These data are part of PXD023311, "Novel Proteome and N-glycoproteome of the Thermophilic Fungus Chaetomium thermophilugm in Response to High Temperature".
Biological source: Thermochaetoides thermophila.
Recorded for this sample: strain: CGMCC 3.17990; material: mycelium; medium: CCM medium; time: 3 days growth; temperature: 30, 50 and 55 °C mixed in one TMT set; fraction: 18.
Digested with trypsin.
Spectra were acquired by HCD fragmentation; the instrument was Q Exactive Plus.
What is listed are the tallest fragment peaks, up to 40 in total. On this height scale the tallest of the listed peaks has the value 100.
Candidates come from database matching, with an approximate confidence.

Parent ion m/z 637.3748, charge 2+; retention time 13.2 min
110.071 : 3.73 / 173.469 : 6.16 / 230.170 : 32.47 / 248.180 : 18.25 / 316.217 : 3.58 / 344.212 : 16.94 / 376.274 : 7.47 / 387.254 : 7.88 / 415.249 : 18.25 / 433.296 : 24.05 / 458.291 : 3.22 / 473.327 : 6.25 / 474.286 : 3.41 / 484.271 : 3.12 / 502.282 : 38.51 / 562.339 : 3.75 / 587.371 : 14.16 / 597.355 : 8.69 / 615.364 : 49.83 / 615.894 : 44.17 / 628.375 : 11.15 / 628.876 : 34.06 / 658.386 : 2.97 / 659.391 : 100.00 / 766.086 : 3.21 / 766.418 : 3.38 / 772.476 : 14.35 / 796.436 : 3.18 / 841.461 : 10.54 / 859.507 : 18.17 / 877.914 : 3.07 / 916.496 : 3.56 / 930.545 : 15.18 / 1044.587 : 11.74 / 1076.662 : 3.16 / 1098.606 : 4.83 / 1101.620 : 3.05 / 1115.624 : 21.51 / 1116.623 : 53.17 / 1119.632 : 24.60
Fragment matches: [(659.391, "y4"), (615.364, "b4"), (502.282, "b3"), (230.170, "cleaved tag"), (433.296, "y2"), (415.249, "b2"), (859.507, "y6"), (344.212, "b1"), (930.545, "y7"), (772.476, "y5"), (587.371, "a4"), (628.375, "p-H2O^2"), (841.461, "b6"), (597.355, "b4-H2O"), (387.254, "a2"), (376.274, "y1"), (562.339, "y3"), (316.217, "a1"), (474.286, "a3"), (484.271, "b3-H2O")]
Suggested sequence: [TMT6plex]-NASLPEGK[TMT6plex]
Posterior probability: 90%
Elemental formula: C50[13C]8H98N12[15N]2O17
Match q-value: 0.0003
Protein match: Inositol-1-monophosphatase (CTHT_0038440, G0S8K8)
Location: 144-151
Species: Chaetomium thermophilum
Order taken from the database: none